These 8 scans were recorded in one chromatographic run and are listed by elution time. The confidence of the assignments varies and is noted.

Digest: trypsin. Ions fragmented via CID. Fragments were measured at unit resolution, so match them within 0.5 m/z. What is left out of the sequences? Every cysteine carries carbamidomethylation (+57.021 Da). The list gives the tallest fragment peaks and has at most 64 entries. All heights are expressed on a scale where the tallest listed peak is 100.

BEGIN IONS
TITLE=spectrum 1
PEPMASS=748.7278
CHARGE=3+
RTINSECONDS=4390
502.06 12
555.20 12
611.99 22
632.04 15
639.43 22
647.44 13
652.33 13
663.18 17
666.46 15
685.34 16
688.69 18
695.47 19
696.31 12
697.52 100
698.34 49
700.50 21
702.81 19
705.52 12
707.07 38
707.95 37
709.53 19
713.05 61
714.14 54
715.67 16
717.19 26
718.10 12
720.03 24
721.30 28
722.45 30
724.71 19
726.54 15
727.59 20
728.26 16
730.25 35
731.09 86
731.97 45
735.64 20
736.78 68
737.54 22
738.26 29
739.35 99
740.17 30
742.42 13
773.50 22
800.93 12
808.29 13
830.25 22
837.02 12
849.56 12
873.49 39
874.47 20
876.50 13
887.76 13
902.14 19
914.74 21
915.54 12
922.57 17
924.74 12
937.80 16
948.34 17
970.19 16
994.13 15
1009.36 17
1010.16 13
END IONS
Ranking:
  QQLQSLLETLSSTEPHYIR with an M+1 precursor | 0.99
Ions assigned: y15(2+) at 873.49, y12(2+) at 717.19, y14(2+) at 830.25, y13(2+) at 773.50, y5 at 685.34, y16(2+) at 937.80, b13(2+) at 715.67, y17(2+) at 994.13, y11(2+) at 652.33

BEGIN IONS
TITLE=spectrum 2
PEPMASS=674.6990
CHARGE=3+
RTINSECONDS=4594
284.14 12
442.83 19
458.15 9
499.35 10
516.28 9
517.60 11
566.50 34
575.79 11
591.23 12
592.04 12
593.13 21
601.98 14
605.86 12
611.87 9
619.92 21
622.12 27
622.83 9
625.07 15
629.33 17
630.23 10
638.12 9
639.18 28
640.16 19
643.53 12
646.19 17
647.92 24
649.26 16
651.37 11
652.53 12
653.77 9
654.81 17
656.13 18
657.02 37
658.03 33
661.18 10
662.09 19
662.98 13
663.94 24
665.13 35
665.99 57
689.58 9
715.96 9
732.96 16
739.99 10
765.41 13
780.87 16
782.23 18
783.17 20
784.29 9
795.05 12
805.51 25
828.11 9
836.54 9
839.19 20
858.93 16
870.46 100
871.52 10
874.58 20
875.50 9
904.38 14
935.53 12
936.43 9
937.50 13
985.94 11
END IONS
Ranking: unknown

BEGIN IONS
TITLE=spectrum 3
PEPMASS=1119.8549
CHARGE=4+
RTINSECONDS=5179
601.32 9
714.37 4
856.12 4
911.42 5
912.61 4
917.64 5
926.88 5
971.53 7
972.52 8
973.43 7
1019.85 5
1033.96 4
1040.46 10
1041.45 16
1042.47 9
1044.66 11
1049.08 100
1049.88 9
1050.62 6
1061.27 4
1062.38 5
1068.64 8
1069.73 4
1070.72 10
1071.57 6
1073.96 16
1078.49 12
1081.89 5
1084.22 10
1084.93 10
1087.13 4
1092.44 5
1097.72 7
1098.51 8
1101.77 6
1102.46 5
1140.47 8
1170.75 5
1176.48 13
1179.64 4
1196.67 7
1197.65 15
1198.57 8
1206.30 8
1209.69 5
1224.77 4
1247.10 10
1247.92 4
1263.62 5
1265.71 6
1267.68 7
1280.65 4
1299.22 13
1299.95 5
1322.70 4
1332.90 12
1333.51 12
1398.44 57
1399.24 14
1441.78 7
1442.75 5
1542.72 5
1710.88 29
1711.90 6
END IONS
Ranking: not identified

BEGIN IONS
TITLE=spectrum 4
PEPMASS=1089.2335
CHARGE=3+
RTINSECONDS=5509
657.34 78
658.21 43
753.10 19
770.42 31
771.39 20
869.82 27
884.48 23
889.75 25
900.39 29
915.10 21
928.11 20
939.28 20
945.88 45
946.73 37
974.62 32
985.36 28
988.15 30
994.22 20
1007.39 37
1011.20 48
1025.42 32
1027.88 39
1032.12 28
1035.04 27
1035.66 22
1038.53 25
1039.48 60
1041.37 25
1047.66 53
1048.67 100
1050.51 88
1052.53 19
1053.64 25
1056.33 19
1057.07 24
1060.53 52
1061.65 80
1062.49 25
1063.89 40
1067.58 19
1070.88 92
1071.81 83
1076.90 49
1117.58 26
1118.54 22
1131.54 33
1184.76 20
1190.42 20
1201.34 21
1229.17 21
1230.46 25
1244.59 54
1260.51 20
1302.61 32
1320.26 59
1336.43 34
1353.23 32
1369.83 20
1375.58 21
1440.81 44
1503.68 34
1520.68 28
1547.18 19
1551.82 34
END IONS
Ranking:
  GNILEVGPENADQVTLSSPVLNEGELESLLK with an M+1 precursor | 0.60
Ions assigned: y25(2+) at 1320.26, y11 at 1244.59, b20(2+) at 1011.20, y13 at 1440.81, b29(2+) at 1503.68, y10 at 1131.54, b17(2+) at 869.82, y17(2+) at 915.10, y26(2+) at 1369.83, y29(2+) at 1547.18, b21(2+) at 1067.58

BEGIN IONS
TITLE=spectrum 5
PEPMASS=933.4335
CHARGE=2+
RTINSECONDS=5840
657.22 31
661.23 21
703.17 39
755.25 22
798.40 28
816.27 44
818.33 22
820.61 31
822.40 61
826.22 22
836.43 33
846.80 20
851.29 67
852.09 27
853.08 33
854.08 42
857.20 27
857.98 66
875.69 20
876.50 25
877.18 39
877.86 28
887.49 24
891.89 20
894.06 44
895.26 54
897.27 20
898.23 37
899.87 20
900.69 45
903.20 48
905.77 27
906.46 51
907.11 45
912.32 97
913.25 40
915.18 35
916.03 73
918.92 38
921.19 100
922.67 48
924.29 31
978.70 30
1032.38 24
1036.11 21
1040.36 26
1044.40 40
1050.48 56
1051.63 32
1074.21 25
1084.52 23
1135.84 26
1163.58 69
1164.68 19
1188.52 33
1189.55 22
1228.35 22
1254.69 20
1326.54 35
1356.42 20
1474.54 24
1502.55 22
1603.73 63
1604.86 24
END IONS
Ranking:
  NDYFYLLDGSSVQTPF | 0.90
Ions assigned: b7-NH3 at 912.32, y11 at 1163.58, b14 at 1603.73, y8 at 822.40, y10 at 1050.48, b6 at 816.27, b7-NH3+i at 913.25, b8 at 1044.40, b5 at 703.17, y12 at 1326.54, b10 at 1188.52, y10+i at 1051.63, prec-H2O(2+) at 924.29, b6-H2O at 798.40, y10-H2O at 1032.38, b14+i at 1604.86, b9-NH3 at 1084.52, b13 at 1502.55, b10+i at 1189.55, y6-NH3 at 661.23, y11+i at 1164.68

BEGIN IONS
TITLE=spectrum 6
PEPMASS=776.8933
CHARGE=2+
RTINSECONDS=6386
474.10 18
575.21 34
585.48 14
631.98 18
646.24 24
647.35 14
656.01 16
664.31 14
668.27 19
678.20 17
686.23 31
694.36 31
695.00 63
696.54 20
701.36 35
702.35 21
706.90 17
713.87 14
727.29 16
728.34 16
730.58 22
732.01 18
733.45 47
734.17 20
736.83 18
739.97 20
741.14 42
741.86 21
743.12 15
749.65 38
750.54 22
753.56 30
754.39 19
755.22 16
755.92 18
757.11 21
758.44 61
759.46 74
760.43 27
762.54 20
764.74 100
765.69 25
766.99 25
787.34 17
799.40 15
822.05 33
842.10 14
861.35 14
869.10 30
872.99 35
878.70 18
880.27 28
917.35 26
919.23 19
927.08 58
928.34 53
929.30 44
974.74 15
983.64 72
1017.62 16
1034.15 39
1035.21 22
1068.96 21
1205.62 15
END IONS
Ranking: unknown

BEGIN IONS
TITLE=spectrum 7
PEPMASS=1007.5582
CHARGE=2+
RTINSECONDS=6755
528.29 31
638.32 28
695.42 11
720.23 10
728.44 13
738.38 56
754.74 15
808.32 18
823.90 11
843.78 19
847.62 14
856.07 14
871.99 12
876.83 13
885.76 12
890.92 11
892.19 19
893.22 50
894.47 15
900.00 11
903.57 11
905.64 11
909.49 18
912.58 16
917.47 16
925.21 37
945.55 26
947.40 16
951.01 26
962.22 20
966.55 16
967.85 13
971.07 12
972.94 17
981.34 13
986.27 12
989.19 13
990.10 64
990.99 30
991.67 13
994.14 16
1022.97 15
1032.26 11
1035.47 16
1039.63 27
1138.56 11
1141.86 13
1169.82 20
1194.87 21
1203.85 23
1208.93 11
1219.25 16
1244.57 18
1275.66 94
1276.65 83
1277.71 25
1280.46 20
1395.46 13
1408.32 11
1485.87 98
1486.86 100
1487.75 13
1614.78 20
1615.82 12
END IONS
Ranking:
  DLGLEPIPSMLIFDAILR with an M+1 precursor | 0.40
Ions assigned: y13+i at 1486.86, y13 at 1485.87, y11 at 1275.66, y11+i at 1276.65, b7 at 738.38, y16(2+) at 893.22, b5 at 528.29, y11(2+) at 638.32, y14 at 1614.78, b10-H2O at 1035.47, a9 at 894.47, y7 at 847.62, y14+i at 1615.82, a11 at 1138.56

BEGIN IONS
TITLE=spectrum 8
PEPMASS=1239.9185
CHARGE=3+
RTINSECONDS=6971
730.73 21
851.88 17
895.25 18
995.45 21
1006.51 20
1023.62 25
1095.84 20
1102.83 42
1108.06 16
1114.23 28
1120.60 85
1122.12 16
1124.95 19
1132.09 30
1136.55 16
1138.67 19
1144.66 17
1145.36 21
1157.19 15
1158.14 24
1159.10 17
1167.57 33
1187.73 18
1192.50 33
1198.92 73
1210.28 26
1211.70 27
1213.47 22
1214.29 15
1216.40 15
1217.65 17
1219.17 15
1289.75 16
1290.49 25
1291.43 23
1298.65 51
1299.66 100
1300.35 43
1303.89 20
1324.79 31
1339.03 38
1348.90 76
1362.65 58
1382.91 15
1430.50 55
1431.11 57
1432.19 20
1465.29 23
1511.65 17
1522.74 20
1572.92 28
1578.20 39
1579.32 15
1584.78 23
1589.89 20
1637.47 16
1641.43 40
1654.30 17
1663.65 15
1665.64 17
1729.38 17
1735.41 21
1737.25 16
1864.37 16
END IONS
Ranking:
  DKLPDIGSEYEGDADSINDAVEFVLQNFIEMNK with an M+2 precursor | 0.60
Ions assigned: y23(2+) at 1299.66, b21(2+) at 1102.83, b22(2+) at 1167.57, y8 at 1023.62, y8-NH3 at 1006.51, y7 at 895.25, y10-H2O at 1217.65, y12 at 1511.65, y9 at 1136.55, y31(2+) at 1737.25, y11 at 1382.91